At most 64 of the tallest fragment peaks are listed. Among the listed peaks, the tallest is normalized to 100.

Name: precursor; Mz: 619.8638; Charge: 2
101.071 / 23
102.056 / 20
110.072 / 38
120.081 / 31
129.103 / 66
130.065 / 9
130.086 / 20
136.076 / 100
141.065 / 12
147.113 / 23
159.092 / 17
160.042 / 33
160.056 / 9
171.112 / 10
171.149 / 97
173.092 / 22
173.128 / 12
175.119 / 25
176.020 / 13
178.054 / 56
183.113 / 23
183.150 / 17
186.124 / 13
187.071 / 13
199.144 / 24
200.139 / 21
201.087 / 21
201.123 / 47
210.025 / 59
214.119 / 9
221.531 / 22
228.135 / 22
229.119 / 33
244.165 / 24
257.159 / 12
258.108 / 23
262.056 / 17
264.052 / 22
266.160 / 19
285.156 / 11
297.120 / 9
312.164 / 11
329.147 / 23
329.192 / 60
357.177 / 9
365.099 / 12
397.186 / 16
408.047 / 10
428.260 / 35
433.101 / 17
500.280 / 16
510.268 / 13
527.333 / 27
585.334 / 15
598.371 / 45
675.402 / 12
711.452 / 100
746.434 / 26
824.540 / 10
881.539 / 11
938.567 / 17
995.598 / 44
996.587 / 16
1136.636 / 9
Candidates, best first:
* SGVGGGIIAVVPGR 99%
Chemical formula: C54H95N17O16 | Error: -1.0 ppm | Explained intensity: 27% | Backbone bonds with an ion: 9 of 13 | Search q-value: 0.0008
What each peak is: 175.12 y1, 214.12 int(GVG), 228.14 int(GGI), 285.16 int(GGGI), 312.16 y3-17, 329.19 y3, 397.19 b6-18, 428.26 y4, 510.27 b7-18, 527.33 y5, 598.37 y6, 711.45 y7, 824.54 y8, 938.57 y10, 995.60 y11

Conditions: The sample was digested using trypsin. Mass spectrometer: Orbitrap Fusion. These are deconvoluted peaks, so an ion of higher charge, the precursor included, can appear at its 1+ m/z.